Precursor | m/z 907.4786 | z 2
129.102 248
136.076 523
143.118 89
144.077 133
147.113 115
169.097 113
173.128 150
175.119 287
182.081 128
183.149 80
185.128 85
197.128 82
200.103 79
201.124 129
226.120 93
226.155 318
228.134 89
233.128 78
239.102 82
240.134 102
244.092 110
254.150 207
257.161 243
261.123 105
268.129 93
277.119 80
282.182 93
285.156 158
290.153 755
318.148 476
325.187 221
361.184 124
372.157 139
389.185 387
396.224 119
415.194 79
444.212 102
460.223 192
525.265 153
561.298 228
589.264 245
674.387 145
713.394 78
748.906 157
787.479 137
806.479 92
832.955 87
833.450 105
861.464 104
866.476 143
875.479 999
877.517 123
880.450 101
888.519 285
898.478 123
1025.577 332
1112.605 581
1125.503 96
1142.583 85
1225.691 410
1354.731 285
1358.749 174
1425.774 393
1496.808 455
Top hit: [Carbamidomethyl]-M[Oxidation]LAAELSHTLLSLGER (likely)
Ions assigned: 175.119 = y(1); 361.184 = y(3); 561.298 = y(5); 674.387 = y(6); 787.479 = y(7); 888.519 = y(8); 1025.577 = y(9); 1112.605 = y(10); 1225.691 = y(11); 1354.731 = y(12); 1425.774 = y(13); 713.394 = y(13)++; 1496.808 = y(14); 748.906 = y(14)++; 318.148 = b(2); 389.185 = b(3); 460.223 = b(4); 589.264 = b(5); 254.150 = b(2)-CH4SO; 325.187 = b(3)-CH4SO; 396.224 = b(4)-CH4SO; 525.265 = b(5)-CH4SO; 290.153 = a(2); 875.479 = prec-CH4SO++; 898.478 = prec-H2O++; 173.128 = int LS-CO; 185.128 = int LA; 201.124 = int LS

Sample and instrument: Experimental condition: material: dried whole insect powder. Peptides were generated by digestion with trypsin. Acquisition instrument: Q Exactive HF.